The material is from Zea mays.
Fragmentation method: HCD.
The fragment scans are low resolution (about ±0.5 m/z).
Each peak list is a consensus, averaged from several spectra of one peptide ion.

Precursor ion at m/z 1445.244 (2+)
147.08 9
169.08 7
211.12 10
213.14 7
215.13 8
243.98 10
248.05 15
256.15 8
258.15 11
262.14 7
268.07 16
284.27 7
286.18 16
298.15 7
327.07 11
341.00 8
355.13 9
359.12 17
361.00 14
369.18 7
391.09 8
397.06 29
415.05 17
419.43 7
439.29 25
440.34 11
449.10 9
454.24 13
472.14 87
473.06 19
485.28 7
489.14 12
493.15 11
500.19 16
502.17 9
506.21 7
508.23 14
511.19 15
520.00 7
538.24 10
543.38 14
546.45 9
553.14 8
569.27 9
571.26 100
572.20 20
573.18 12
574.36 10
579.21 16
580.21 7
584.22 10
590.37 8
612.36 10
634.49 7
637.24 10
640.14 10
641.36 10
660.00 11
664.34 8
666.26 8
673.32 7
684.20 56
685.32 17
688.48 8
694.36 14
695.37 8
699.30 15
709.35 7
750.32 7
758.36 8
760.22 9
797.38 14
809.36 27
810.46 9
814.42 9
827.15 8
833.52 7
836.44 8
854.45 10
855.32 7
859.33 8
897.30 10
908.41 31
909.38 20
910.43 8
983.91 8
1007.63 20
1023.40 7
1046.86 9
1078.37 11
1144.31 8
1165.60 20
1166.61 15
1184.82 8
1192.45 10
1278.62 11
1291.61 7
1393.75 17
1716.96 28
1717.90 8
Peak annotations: y1 = 147.08 | y2 = 248.05 | y3 = 361.00 | y4 = 508.23 | y5 = 579.21 | y6 = 694.36 | y7 = 809.36 | y8 = 908.41 | y9 = 1007.63 | y10 = 1078.37 | y11 = 1165.60 | y12 = 1278.62 | y13 = 1393.75 | y16 = 1716.96 | b3 = 286.18 | b4 = 415.05 | b5 = 472.14 | b6 = 571.26 | b7 = 684.20 | b8 = 797.38 | b9 = 854.45 | b3-H2O = 268.07 | b4-H2O = 397.06 | b5-H2O = 454.24 | b6-H2O = 553.14 | b7-H2O = 666.26 | b9-H2O = 836.44 | a3 = 258.15 | b5 M+1 = 473.06 | b6 M+1 = 572.20 | y5 M+1 = 580.21 | b7 M+1 = 685.32 | y6 M+1 = 695.37 | y7 M+1 = 810.46 | y8 M+1 = 909.38 | y11 M+1 = 1166.61 | y16 M+1 = 1717.90
Proposed sequence: [Acetyl]-AATEGVLLGM[Oxidation]GN[Deamidated]PLLDISAVVDDAFLTK - 0.99
Modified residues: acetylation on the N-terminus, oxidation on M10 and deamidation on N12
Elemental formula: C128H209N29O44S
Monoisotopic mass: 2888.4729 Da
Bond coverage: 21 of 27